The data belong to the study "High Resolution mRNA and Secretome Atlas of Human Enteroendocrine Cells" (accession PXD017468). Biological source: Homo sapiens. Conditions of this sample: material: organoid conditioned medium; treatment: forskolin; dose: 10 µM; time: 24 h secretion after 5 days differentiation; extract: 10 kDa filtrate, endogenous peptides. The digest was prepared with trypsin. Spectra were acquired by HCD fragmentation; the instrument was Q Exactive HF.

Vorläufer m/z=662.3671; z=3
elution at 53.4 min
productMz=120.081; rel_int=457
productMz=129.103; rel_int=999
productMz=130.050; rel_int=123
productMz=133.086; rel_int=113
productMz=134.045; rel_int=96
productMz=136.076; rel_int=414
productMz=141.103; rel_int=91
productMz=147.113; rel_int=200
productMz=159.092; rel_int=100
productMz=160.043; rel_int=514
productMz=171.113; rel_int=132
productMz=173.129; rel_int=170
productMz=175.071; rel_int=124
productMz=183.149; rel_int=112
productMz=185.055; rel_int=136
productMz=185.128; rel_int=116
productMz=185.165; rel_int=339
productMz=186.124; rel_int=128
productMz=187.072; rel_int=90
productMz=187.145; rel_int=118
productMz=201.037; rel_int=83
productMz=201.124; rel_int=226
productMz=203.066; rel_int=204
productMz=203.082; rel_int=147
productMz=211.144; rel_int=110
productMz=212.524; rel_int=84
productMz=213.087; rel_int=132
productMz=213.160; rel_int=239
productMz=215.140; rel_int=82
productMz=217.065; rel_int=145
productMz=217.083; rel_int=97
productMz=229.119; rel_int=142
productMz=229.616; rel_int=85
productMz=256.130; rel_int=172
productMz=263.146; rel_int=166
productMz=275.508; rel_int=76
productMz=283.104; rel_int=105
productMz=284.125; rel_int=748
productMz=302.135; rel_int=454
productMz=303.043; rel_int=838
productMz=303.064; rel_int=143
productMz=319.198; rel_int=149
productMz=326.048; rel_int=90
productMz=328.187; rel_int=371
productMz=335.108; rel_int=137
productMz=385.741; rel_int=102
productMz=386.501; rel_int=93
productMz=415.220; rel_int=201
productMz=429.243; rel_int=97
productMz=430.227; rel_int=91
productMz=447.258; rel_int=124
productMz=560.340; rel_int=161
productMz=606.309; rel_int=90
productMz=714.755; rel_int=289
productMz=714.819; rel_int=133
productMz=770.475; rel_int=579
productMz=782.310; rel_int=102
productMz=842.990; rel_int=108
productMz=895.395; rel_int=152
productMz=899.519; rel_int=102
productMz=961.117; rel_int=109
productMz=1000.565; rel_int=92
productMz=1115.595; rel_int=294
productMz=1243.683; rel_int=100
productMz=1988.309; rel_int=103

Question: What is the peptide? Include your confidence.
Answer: {"DSVLVDIKDTEPLIQTAK": "confident"}

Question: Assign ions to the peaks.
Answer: y1 +K 147.113; y3 +TA 319.198; y4 +Q 447.258; y5 +I 560.340; y7 +PL 770.475; y7++ 385.741; y8 +E 899.519; y9 +T 1000.565; y10 +D 1115.595; y11 +K 1243.683; b2 +DS 203.066; b3 +V 302.135; b4 +L 415.220; y1-H2O 129.103; y2-NH3 201.124; y4-H2O 429.243; y4-NH3 430.227; b2-H2O 185.055; b3-H2O 284.125; a2 175.071; internal-LVD 328.187

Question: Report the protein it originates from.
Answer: T-complex protein 1 subunit epsilon (CCT5, P48643), residues 153 to 170.

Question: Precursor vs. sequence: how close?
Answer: m/z calculated: 662.3649. Resulting error: +3.3 ppm.

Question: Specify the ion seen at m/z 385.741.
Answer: The ion at m/z 385.741 is y7++, corresponding to the last 7 residues (PLIQTAK), charge 2+.